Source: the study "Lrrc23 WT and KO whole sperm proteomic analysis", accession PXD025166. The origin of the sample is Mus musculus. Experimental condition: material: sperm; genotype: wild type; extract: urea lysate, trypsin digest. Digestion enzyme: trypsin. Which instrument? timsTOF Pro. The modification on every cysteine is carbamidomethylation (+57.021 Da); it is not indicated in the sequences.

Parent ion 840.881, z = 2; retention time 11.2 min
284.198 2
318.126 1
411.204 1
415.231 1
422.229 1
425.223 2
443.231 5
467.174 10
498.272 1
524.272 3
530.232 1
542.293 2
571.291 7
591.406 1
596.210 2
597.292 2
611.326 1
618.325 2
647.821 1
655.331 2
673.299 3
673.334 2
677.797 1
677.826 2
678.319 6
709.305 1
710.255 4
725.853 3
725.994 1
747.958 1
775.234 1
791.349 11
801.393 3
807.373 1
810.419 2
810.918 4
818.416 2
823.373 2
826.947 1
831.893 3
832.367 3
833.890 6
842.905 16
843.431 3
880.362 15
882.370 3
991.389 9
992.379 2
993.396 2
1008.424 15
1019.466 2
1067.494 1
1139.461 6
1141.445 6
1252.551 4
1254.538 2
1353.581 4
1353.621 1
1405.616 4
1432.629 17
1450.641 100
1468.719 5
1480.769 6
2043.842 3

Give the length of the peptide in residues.
The peptide is 14 residues long.

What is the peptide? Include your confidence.
1. VMPTLMQGLNECCK: 99%

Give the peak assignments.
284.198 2 n/a
318.126 1 n/a
411.204 1 b4-H2O
415.231 1 n/a
422.229 1 n/a
425.223 2 n/a
443.231 5 internal MPTL
467.174 10 y3
498.272 1 n/a
524.272 3 n/a
530.232 1 n/a
542.293 2 b5
571.291 7 internal PTLMQ
591.406 1 n/a
596.210 2 y4
597.292 2 n/a
611.326 1 n/a
618.325 2 n/a
647.821 1 n/a
655.331 2 b6-H2O
673.299 3 n/a
673.334 2 b6
677.797 1 n/a
677.826 2 n/a
678.319 6 n/a
709.305 1 n/a
710.255 4 y5
725.853 3 n/a
725.994 1 n/a
747.958 1 n/a
775.234 1 n/a
791.349 11 y13++
801.393 3 b7
807.373 1 n/a
810.419 2 n/a
810.918 4 n/a
818.416 2 n/a
823.373 2 n/a
826.947 1 n/a
831.893 3 prec-H2O++
832.367 3 prec-NH3++
833.890 6 n/a
842.905 16 n/a
843.431 3 n/a
880.362 15 y7
882.370 3 n/a
991.389 9 y8-NH3
992.379 2 n/a
993.396 2 n/a
1008.424 15 y8
1019.466 2 n/a
1067.494 1 n/a
1139.461 6 y9
1141.445 6 n/a
1252.551 4 y10
1254.538 2 n/a
1353.581 4 y11
1353.621 1 n/a
1405.616 4 n/a
1432.629 17 y12-H2O
1450.641 100 y12
1468.719 5 n/a
1480.769 6 n/a
2043.842 3 n/a